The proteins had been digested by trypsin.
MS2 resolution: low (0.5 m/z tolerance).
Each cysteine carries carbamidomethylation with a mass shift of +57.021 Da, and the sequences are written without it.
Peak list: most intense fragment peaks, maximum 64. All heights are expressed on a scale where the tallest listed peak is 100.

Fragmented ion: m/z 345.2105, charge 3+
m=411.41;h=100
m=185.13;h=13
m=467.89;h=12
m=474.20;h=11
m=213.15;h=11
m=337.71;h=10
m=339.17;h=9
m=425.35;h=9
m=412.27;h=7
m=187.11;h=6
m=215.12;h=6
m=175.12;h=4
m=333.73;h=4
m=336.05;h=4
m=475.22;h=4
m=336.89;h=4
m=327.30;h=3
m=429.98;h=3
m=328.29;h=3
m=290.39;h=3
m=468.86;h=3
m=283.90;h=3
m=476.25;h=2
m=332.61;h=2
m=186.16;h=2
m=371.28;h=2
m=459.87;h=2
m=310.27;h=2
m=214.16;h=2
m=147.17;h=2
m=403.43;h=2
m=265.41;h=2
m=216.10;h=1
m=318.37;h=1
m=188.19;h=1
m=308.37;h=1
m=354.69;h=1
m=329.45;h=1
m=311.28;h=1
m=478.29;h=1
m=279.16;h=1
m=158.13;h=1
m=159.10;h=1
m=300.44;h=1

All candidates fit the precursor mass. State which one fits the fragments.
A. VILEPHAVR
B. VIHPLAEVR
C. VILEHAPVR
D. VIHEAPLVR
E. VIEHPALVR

Option C: VILEHAPVR. The counts of b and y ions that match are 7 for A, 7 for B, 10 for C, 5 for D and 5 for E.

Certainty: 0.98
Explained peaks: 411.41 [y7++], 185.13 [a2], 467.89 [y8++], 213.15 [b2], 339.17 [parent-H2O+++], 425.35 [y4-NH3], 175.12 [y1], 290.39 [y5++], 371.28 [y3]